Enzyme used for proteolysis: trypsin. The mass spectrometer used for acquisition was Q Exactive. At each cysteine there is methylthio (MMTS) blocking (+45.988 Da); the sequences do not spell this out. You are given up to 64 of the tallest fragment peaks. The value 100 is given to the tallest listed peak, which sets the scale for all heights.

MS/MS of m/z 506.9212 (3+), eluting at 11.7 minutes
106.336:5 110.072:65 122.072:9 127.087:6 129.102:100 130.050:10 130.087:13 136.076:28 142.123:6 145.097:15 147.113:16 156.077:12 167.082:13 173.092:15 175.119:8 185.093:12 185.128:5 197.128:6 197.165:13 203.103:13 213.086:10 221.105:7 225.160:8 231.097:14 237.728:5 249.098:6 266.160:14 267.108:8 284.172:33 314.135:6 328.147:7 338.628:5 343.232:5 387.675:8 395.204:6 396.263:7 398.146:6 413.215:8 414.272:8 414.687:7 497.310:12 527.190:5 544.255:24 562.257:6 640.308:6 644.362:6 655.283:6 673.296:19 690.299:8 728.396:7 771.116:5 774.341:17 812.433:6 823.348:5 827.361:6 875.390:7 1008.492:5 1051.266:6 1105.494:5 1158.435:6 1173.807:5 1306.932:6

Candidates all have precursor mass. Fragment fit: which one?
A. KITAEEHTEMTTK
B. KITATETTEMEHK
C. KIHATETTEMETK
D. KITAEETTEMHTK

Option: B; peptide: KITATETTEMEHK. Ion matches (b and y): 4 for A, 12 for B, 1 for C and 4 for D.

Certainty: 99%
Matched peaks:
110.072 imm. H
129.102 y1-H2O
130.087 y1-NH3
147.113 y1
225.160 b2-NH3
266.160 y2-H2O
284.172 y2
328.147 y5-H2O(2+)
343.232 b3
387.675 y6(2+)
395.204 y3-H2O
396.263 b4-H2O
398.146 internal-MEH
413.215 y3
414.272 b4
497.310 b5-H2O
527.190 internal-EMEH
544.255 y4
644.362 b6
655.283 y5-H2O
673.296 y5
774.341 y6
875.390 y7
1105.494 y9